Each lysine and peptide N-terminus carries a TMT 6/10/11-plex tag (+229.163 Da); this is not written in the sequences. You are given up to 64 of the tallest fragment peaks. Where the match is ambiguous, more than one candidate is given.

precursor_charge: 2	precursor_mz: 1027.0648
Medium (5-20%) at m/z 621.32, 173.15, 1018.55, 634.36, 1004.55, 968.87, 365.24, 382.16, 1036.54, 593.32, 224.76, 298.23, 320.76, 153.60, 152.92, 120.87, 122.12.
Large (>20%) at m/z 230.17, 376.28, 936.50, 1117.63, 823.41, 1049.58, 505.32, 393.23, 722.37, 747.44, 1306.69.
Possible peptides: {"YNNTTLLEQLEEK": "99%"}
Modifications: only the fixed ones
Chemical formula: C85[13C]8H151N19[15N]2O30
Calculated mass: 2052.1145 Da
Explained intensity: 78%
Cleavages seen: 10 of 12
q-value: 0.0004
Source protein: Centrosomal protein of 55 kDa (CEP55, A0A8C0TFD0)
Measured neutral mass: 2052.115 Da
Annotation:
376.28	y1 +K
505.32	y2 +E
634.36	y3 +E
747.44	y4 +L
1004.55	y6 +EQ
1117.63	y7 +L
393.23	b1 +Y
621.32	b3 +NN
722.37	b4 +T
823.41	b5 +T
936.50	b6 +L
1049.58	b7 +L
1306.69	b9 +EQ
365.24	a1
593.32	a3
1018.55	precursor-NH3(2+)
230.17	cleaved tag

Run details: The analysed material came from Canis lupus familiaris. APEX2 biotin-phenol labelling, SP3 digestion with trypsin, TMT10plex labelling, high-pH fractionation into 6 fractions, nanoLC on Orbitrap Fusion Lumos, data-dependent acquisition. Conditions of this sample: strain: MDCK-II. Digestion enzyme: trypsin. Instrument: Orbitrap Fusion Lumos.